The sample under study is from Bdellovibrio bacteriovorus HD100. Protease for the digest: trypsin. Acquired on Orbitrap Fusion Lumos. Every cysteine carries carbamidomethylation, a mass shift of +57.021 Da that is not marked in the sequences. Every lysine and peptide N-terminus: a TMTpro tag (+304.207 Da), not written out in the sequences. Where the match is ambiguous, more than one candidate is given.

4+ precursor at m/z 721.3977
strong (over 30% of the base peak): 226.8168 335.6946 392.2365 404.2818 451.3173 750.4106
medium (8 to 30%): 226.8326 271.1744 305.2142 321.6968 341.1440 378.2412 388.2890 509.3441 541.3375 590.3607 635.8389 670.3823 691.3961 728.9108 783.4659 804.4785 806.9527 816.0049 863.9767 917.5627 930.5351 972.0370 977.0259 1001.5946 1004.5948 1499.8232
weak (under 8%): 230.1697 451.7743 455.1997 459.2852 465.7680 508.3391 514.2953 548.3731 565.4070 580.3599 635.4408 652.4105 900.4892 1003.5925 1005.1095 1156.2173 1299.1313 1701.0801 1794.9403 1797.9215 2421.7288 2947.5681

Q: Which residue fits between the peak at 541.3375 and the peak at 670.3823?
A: The spacing of 129.0448 matches glutamate (E), whose residue mass is 129.0426.

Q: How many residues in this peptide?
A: A total of 19 residues.

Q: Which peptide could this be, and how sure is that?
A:
* VHEIFPENIPAFVSFRDEK | confident

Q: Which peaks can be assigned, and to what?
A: 451.3173 y_1, 580.3599 y_2, 1499.8232 y_10, 750.4106 y_10(2+), 806.9527 y_11(2+), 863.9767 y_12(2+), 977.0259 y_14(2+), 404.2818 b_1, 541.3375 b_2, 271.1744 b_2(2+), 670.3823 b_3, 335.6946 b_3(2+), 783.4659 b_4, 392.2365 b_4(2+), 930.5351 b_5, 465.7680 b_5(2+), 514.2953 b_6(2+), 635.8389 b_8(2+), 341.1440 int(PEN), 305.2142 cleaved tag

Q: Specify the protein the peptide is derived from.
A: Putative amino acid transporter (Bd1771, Q6MM71), residues 207 to 225.